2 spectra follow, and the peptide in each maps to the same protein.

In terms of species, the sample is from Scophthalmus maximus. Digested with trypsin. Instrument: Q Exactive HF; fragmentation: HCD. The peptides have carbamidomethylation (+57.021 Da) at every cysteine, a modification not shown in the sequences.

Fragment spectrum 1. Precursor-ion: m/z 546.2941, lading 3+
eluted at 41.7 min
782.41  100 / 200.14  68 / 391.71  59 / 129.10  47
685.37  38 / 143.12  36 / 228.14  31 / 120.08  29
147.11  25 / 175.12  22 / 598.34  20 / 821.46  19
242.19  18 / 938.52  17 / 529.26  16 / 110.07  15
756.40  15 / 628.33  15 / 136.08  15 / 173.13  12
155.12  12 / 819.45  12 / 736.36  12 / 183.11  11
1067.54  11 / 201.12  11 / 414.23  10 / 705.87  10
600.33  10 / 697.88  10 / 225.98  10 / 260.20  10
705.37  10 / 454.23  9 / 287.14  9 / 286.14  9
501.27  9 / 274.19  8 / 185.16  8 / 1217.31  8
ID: NIVDKEGVPSFYIR
How sure: near certain
Fragment annotation: 175.12 is y1; 598.34 is y4; 685.37 is y5; 782.41 is y6; 391.71 is y6 2+; 938.52 is y8; 1067.54 is y9; 705.37 is y12 2+; 228.14 is b2; 756.40 is b7; 200.14 is a2; 286.14 is internal EGV; 414.23 is internal KEGV; 120.08 is immonium F; 136.08 is immonium Y; 705.87 is y12 2+ isotope

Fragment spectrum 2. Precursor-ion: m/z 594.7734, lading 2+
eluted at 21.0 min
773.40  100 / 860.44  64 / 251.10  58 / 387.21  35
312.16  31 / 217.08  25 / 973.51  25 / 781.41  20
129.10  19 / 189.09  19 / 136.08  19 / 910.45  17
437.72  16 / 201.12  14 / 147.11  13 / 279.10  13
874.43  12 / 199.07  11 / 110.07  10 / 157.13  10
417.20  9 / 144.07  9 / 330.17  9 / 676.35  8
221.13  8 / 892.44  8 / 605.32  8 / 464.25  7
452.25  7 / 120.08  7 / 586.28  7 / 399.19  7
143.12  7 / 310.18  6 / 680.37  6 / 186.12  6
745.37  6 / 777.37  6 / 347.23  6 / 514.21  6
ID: DYETEVAAYK
How sure: near certain
Fragment annotation: 147.11 is y1; 310.18 is y2; 452.25 is y4; 781.41 is y7; 910.45 is y8; 279.10 is b2; 129.10 is y1-H2O; 892.44 is y8-H2O; 251.10 is a2; 136.08 is immonium Y
Probable second peptide in the scan: DTLSPAEESLK/2 at m/z 595.30, with 217.08 is b2; 330.17 is b3; 347.23 is y3; 417.20 is b4; 605.32 is y5; 676.35 is y6; 773.40 is y7; 860.44 is y8

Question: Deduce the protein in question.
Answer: Eukaryotic translation initiation factor 3 subunit C (eif3c, A0A2U9CM80).

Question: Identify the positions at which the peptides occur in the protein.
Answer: NIVDKEGVPSFYIR (94-107), DYETEVAAYK (150-159).

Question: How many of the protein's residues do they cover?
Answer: They account for 24 of the protein's 927 residues (3%).